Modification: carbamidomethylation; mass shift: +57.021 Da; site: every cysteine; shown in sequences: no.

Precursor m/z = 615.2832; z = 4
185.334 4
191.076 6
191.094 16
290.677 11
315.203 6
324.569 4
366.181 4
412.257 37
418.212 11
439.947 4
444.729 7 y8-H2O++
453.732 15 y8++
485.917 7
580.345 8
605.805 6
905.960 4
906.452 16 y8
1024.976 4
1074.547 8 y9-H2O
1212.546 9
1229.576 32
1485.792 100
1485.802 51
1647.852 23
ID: EVEANHDDNRWWPTAVTDFR
Confidence in the match: tentative
Next best: n/a
Observed mass: 2457.104 Da

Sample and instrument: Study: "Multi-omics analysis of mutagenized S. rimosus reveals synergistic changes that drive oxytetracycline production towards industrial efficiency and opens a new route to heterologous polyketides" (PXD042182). The sample originates from Streptomyces rimosus subsp. rimosus. The sample: material: cells. The protein sample was treated with trypsin for digestion. The spectra were recorded on Q Exactive HF. Fragment m/z values are singly charged equivalents where a charge could be assigned, and as recorded otherwise.